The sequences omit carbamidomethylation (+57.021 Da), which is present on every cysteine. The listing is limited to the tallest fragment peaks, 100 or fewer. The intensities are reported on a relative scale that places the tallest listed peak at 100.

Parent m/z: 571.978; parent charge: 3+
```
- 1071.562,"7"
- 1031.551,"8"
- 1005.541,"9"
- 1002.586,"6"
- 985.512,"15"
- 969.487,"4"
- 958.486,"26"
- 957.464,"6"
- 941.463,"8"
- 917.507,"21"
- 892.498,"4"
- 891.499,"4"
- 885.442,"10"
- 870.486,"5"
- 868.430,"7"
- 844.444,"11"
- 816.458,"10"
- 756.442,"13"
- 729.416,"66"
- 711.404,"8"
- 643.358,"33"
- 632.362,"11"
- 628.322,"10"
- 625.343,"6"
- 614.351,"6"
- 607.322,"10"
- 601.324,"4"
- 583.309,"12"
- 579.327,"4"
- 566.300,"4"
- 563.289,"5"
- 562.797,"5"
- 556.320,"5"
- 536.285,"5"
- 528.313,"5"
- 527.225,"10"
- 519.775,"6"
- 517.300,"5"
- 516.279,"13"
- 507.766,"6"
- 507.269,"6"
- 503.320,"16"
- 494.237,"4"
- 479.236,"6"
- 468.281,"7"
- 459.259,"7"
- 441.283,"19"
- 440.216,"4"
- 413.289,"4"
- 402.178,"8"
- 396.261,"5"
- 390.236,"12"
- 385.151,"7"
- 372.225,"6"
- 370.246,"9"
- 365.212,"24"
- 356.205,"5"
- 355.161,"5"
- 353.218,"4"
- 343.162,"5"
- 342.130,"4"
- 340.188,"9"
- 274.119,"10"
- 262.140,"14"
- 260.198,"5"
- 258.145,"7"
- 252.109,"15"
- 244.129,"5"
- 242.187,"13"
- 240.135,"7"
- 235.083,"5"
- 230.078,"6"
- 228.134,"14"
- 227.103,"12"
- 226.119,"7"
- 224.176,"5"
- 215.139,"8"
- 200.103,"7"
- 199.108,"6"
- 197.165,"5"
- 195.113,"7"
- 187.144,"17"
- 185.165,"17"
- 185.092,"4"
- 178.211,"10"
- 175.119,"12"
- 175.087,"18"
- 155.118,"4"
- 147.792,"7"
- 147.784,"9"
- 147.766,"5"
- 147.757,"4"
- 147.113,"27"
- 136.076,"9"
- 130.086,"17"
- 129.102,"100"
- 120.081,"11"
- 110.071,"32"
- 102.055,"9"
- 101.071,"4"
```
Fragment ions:
147.113,y1
262.140,y2
390.236,y3
503.320,y4
632.362,y5
729.416,y6
365.212,y6(2+)
844.444,y7
958.486,y8
1071.562,y9
536.285,y9(2+)
242.187,b2
370.246,b3
441.283,b4
643.358,b5
756.442,b6
870.486,b7
985.512,b8
129.102,y1-H2O
130.086,y1-NH3
244.129,y2-H2O
372.225,y3-H2O
614.351,y5-H2O
711.404,y6-H2O
356.205,y6-H2O(2+)
941.463,y8-NH3
628.322,y10-H2O(2+)
224.176,b2-H2O
353.218,b3-NH3
625.343,b5-H2O
413.289,a4
566.300,prec-NH3(3+)
340.188,int. PEL
342.130,int. DPE
343.162,int. IND
402.178,int. QAW(ox)
440.216,int. INDP
468.281,int. PELK
583.309,int. PELKD
101.071,imm(Q)
102.055,imm(E)
Proposed sequence: KIQAW(ox)INDPELKDK
How sure: 99%
Calculated monoisotopic mass: 1712.9097 Da; Backbone bonds with an ion: 12 of 13

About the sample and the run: Sampled organism(s): Borreliella burgdorferi. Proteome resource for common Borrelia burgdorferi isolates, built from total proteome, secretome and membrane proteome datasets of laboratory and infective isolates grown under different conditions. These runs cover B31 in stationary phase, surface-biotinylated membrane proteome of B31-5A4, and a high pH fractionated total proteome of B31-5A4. Conditions of this sample: run type: fraction series; strain: B31-5A4; extract: total proteome, high pH reversed-phase fractionation; fraction: fraction 3.